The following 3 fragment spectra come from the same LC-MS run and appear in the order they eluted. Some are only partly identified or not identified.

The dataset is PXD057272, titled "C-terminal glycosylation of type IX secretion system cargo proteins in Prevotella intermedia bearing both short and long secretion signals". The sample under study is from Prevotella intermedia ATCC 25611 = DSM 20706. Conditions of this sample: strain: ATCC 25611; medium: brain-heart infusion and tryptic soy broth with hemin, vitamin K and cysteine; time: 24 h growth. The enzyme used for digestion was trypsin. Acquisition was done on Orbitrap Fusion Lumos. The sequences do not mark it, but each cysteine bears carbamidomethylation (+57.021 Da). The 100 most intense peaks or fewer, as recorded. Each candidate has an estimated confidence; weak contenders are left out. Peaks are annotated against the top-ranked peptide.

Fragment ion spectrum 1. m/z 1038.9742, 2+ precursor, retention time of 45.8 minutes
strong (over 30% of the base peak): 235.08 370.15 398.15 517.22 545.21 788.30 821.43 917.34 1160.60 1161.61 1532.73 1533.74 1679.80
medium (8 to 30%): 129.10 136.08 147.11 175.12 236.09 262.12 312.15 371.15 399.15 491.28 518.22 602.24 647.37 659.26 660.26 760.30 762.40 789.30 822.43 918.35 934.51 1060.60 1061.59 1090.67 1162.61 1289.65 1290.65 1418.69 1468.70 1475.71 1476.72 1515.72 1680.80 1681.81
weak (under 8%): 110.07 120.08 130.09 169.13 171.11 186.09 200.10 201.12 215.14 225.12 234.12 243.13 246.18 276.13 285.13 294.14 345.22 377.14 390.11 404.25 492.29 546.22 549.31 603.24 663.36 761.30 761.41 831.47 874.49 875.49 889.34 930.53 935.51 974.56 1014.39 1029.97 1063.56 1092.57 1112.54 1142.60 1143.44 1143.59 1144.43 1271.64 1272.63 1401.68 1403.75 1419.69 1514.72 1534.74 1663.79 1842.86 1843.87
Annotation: 110.07 -> immonium H; 120.08 -> immonium F; 136.08 -> immonium Y; 171.11 -> int IG; 175.12 -> y1+; 215.14 -> int EI-CO; 225.12 -> int EI-H2O; 235.08 -> b2+; 236.09 -> b2+ 13C; 243.13 -> int EI; 262.12 -> int FGG; 345.22 -> y3+; 370.15 -> a3+; 371.15 -> a3+ 13C; 398.15 -> b3+; 399.15 -> b3+ 13C; 517.22 -> a4+; 518.22 -> a4+ 13C; 545.21 -> b4+; 546.22 -> b4+ 13C; 549.31 -> y5+; 602.24 -> b5+; 603.24 -> b5+ 13C; 659.26 -> b6+; 660.26 -> b6+ 13C; 663.36 -> y6+; 760.30 -> a7+; 761.30 -> a7+ 13C; 788.30 -> b7+; 789.30 -> b7+ 13C; 821.43 -> y8+; 822.43 -> y8+ 13C; 889.34 -> a8+; 917.34 -> b8+; 918.35 -> b8+ 13C; 934.51 -> y9+; 935.51 -> y9+ 13C; 1014.39 -> b9+; 1029.97 -> parent-H2O++; 1063.56 -> y10+; 1142.60 -> y11-H2O+; 1143.44 -> b10+; 1143.59 -> y11-NH3+; 1144.43 -> b10+ 13C; 1160.60 -> y11+; 1161.61 -> y11+ 13C; 1162.61 -> y11+ 13C2; 1271.64 -> y12-H2O+; 1272.63 -> y12-H2O+ 13C; 1289.65 -> y12+; 1290.65 -> y12+ 13C; 1418.69 -> y13+; 1419.69 -> y13+ 13C; 1475.71 -> y14+; 1476.72 -> y14+ 13C; 1514.72 -> y15-H2O+; 1515.72 -> y15-H2O+ 13C; 1532.73 -> y15+; 1533.74 -> y15+ 13C; 1534.74 -> y15+ 13C2; 1679.80 -> y16+; 1680.80 -> y16+ 13C; 1681.81 -> y16+ 13C2; 1842.86 -> y17+; 1843.87 -> y17+ 13C
Candidate: HD[-18.0106]YFGGEEPEIGTNGFGLR
Assignment confidence: probable, 90%
Theoretical neutral mass: 2075.9337 Da
Precursor error: +0.1 ppm
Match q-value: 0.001
Precursor neutral mass: 2075.934 Da

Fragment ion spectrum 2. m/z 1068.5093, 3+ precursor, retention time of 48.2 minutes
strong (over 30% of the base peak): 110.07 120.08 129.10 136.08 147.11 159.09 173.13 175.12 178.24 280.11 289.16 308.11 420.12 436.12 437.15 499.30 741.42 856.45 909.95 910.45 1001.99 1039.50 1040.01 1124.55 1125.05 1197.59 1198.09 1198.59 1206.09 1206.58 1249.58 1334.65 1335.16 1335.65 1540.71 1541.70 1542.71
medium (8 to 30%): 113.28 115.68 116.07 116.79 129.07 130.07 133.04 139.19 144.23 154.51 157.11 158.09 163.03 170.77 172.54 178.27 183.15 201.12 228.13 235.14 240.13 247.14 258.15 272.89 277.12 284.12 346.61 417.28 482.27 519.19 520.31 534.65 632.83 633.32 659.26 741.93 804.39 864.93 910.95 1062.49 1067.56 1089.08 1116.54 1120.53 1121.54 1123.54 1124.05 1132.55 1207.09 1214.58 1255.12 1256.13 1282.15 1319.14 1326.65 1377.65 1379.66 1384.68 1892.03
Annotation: 110.07 -> immonium H; 120.08 -> immonium F; 133.04 -> a1+; 136.08 -> immonium Y; 157.11 -> y1-H2O+; 158.09 -> y1-NH3+; 159.09 -> immonium W; 175.12 -> y1+; 228.13 -> int IN; 240.13 -> int VSA-H2O; 247.14 -> int VF; 258.15 -> int VSA; 277.12 -> int FE; 280.11 -> a2+; 289.16 -> y2+; 308.11 -> b2+; 437.15 -> b3+; 482.27 -> y4-NH3+; 499.30 -> y4+; 632.83 -> y10++; 633.32 -> y10++ 13C; 741.42 -> y6+; 804.39 -> y13-NH3++; 856.45 -> y7+; 909.95 -> y15++; 910.45 -> y15++ 13C; 910.95 -> y15++ 13C2; 1001.99 -> y16-H2O++; 1039.50 -> y17++; 1040.01 -> y17++ 13C; 1062.49 -> parent-H2O+++; 1124.55 -> y19++; 1125.05 -> y19++ 13C; 1206.09 -> y20++; 1206.58 -> y20++ 13C; 1207.09 -> y20++ 13C2; 1334.65 -> y23++; 1335.16 -> y23++ 13C
Candidate: CFEVSAVYGLGW[+15.9949]GHVFNHRDDLEPINR
Assignment confidence: likely, 70%
Precursor neutral mass: 3202.506 Da

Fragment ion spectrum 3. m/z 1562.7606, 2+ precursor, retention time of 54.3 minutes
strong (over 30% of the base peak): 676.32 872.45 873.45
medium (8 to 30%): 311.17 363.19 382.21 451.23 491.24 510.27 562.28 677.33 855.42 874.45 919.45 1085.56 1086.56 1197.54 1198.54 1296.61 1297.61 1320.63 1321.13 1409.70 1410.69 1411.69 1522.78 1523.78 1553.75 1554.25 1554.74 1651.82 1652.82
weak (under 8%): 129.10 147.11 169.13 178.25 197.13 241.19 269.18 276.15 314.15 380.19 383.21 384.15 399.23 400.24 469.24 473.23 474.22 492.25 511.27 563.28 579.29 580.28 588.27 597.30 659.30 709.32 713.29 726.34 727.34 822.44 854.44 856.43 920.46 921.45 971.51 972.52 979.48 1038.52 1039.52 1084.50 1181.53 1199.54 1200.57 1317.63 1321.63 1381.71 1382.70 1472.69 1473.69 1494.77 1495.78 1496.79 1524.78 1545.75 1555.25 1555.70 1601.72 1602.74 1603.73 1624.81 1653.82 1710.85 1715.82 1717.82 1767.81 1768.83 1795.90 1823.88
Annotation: 129.10 -> a1+; 147.11 -> y1+; 169.13 -> int VP-CO; 197.13 -> int VP; 276.15 -> y2+; 311.17 -> int NVP; 314.15 -> int NAQ; 363.19 -> y3+; 382.21 -> int PVNA; 383.21 -> int PVNA 13C; 473.23 -> y4-H2O+; 474.22 -> y4-NH3+; 491.24 -> y4+; 492.25 -> y4+ 13C; 510.27 -> int PVNAQ; 511.27 -> int PVNAQ 13C; 562.28 -> y5+; 563.28 -> y5+ 13C; 597.30 -> int PVNAQS; 659.30 -> y6-NH3+; 676.32 -> y6+; 677.33 -> y6+ 13C; 854.44 -> y8-H2O+; 855.42 -> b14++; 872.45 -> y8+; 873.45 -> y8+ 13C; 874.45 -> y8+ 13C2; 971.51 -> y9+; 1085.56 -> y10+; 1086.56 -> y10+ 13C; 1200.57 -> y11+; 1297.61 -> b10+; 1317.63 -> b23++; 1410.69 -> b11+; 1411.69 -> b11+ 13C; 1472.69 -> y14+; 1473.69 -> y14+ 13C; 1495.78 -> a12+; 1496.79 -> a12+ 13C; 1523.78 -> b12+; 1524.78 -> b12+ 13C; 1553.75 -> parent-H2O++; 1554.25 -> parent-H2O++ 13C; 1554.74 -> parent-H2O++ 13C2; 1555.25 -> parent-H2O++ 13C3; 1601.72 -> y15+; 1602.74 -> y15+ 13C; 1603.73 -> y15+ 13C2; 1624.81 -> a13+; 1652.82 -> b13+; 1653.82 -> b13+ 13C; 1823.88 -> b15+
Candidate: [+43.0058]-IITDYRDYDVLIEGNTDNVPVNAQSEK
Assignment confidence: likely, 80%
Precursor neutral mass: 3123.507 Da